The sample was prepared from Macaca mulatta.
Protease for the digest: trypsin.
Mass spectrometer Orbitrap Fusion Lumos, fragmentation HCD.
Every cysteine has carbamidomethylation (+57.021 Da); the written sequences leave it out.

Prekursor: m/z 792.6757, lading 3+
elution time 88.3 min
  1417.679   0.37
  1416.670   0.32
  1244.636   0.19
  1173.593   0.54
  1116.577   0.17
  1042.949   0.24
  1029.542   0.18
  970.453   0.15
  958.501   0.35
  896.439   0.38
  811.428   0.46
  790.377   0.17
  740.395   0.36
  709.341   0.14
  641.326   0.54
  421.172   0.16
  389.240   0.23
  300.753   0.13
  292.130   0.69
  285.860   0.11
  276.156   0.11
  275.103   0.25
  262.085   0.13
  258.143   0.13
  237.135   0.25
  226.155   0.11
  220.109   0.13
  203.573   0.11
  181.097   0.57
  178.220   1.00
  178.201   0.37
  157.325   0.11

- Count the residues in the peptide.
  Its length is 21 residues.

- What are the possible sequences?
  YQEDTCYGDAGSAFAVHDLEK (confidence 99%)

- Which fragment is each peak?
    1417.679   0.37 y_14 iso1
  1416.670   0.32 y_14
  1244.636   0.19 y_12
  1173.593   0.54 y_11
  1116.577   0.17 y_10
  1042.949   0.24 y_19++
  1029.542   0.18 y_9
  970.453   0.15 ?
  958.501   0.35 y_8
  896.439   0.38 ?
  811.428   0.46 y_7
  790.377   0.17 y_15++
  740.395   0.36 y_6
  709.341   0.14 ?
  641.326   0.54 y_5
  421.172   0.16 b_3
  389.240   0.23 y_3
  300.753   0.13 ?
  292.130   0.69 b_2
  285.860   0.11 ?
  276.156   0.11 y_2
  275.103   0.25 b_2-NH3
  262.085   0.13 int. TC
  258.143   0.13 y_2-H2O
  237.135   0.25 int. VH
  226.155   0.11 ?
  220.109   0.13 ?
  203.573   0.11 ?
  181.097   0.57 ?
  178.220   1.00 ?
  178.201   0.37 ?
  157.325   0.11 ?

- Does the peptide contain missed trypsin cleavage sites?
  No site was missed.

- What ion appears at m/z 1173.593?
  Peak at m/z 1173.593, assigned y_11: the last 11 residues (GSAFAVHDLEK), charge 1+.

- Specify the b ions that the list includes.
  b2 and b3.

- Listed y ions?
  y2, y3, y5, y6, y7, y8, y9, y10, y11, y12, y14, y15 and y19.